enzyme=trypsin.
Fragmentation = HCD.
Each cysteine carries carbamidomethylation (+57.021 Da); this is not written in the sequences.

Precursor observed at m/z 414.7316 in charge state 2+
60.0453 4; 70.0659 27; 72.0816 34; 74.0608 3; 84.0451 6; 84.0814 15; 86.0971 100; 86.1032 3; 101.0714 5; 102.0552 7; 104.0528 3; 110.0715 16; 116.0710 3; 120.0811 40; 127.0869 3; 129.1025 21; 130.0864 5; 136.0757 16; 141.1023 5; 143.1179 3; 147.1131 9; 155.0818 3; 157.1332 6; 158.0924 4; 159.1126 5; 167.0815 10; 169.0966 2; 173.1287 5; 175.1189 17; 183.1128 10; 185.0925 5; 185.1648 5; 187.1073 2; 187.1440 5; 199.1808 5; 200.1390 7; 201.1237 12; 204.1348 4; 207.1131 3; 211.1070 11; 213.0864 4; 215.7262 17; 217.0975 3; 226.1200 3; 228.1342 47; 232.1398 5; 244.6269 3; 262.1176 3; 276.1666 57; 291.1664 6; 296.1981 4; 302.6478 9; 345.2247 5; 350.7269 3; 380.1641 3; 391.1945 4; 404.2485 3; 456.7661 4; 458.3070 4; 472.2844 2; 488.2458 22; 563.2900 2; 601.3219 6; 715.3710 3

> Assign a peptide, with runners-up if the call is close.
LNIPDTR
Chance of being right: 0.99

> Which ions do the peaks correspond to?
mz,ion
86.0971,imm. L/I
276.1666,y2
228.1342,b2
70.0659,imm. P
488.2458,y4
175.1189,y1
211.1070,b2-NH3
200.1390,a2
185.0925,internal PD-CO
158.0924,y1-NH3
391.1945,y3
213.0864,internal PD
74.0608,imm. T
244.6269,y4^2
715.3710,y6